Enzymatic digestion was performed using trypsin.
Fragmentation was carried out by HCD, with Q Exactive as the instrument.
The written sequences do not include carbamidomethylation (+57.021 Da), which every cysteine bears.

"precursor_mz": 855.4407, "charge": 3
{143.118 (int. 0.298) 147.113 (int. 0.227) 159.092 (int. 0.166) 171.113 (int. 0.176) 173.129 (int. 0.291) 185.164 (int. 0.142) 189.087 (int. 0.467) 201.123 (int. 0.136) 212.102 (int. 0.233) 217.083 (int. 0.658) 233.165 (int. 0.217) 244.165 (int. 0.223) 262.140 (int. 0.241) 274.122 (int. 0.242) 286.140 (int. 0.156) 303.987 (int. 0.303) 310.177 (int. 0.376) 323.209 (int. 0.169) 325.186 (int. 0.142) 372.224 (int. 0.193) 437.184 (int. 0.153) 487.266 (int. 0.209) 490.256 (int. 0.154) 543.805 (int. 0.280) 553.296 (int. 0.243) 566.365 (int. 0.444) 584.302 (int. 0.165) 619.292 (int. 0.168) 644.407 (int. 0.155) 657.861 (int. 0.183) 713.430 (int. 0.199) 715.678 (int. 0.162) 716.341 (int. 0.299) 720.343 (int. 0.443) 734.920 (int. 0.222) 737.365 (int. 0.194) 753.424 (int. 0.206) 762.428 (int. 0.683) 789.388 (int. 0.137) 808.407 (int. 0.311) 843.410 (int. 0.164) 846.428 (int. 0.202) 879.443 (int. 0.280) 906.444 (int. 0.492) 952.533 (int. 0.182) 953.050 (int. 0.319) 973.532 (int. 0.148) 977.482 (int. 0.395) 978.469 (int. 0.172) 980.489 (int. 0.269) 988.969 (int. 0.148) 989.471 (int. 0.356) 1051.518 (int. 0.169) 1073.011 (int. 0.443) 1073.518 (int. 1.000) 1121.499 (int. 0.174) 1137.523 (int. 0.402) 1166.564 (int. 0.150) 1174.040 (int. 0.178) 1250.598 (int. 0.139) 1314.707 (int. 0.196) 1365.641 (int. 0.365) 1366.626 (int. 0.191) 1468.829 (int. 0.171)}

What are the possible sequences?
1. IVNGHLQPNLLDLCASVTELDDK, probability 99%

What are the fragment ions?
y1	147.113
a2	185.164
y3^2	189.087
y2	262.140
b3-NH3	310.177
int(PNL)	325.186
b9^2	487.266
y4	490.256
b10^2	543.805
int(PNLLD)	553.296
y5	619.292
b12^2	657.861
y6	720.343
b7	762.428
y8	906.444
b9	973.532
y9	977.482
y10	1137.523
y11	1250.598
b12	1314.707
y12	1365.641
Likely interfering peptide: LCYVALDFEQEM(ox)ATAASSSSLEK [z=3] - b2 274.122, b3 437.184, y7 737.365, y8 808.407, y9 879.443, y10 980.489